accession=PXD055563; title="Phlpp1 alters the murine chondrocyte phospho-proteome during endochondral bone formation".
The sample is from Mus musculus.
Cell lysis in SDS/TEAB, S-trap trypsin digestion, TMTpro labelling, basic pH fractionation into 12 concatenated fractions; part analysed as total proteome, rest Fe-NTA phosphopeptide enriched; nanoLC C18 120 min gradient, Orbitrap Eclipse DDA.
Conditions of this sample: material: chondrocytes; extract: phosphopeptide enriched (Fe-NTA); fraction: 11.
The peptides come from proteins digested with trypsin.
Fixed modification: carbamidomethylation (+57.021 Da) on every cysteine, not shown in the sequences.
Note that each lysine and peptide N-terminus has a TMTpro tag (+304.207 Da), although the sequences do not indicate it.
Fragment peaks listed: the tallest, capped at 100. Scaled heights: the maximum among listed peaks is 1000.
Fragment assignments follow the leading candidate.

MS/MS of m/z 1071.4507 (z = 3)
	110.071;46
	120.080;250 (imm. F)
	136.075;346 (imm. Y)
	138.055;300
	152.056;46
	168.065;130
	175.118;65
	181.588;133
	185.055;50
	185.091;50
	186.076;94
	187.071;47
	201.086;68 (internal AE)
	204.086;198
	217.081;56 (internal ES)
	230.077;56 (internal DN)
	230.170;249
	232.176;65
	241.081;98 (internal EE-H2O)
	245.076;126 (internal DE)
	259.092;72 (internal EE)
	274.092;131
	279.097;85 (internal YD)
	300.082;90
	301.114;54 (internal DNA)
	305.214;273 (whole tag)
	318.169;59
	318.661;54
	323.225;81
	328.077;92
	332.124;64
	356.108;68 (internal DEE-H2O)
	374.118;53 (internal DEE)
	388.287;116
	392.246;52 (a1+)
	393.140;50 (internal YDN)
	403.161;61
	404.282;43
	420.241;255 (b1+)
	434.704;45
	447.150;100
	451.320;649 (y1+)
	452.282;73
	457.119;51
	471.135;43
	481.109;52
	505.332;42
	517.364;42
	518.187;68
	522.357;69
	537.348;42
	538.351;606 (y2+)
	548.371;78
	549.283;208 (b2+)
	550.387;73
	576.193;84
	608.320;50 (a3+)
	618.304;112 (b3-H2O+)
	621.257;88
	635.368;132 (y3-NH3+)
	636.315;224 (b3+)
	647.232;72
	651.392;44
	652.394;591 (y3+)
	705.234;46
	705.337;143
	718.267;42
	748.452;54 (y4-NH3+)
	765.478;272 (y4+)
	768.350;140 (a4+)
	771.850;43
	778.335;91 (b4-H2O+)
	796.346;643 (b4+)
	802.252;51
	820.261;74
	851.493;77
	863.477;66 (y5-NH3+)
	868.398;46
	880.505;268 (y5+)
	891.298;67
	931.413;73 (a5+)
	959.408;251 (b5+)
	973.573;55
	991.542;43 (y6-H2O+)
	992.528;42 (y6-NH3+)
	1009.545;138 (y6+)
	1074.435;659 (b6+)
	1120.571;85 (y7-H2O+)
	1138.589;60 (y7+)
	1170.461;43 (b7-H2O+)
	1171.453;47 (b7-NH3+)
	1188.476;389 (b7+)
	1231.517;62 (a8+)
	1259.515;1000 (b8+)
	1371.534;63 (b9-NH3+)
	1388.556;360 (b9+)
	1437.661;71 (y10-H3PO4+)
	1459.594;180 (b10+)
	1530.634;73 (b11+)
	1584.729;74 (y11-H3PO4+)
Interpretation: DESCYDNAEAAFS[+79.9663]DDEEDLNSK
Conf.: 99%
Other candidates: none found
Modified residues: phosphorylation on S13 | Molecular formula: C117[13C]14H197N28[15N]4O57PS | Monoisotopic mass: 3211.3310 Da | Backbone bonds with an ion: 18 of 21 | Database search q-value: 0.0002 | Protein: Integrator complex subunit 3 (Ints3, Q7TPD0) | Protein positions: 523-544 | Precursor neutral mass: 3211.330 Da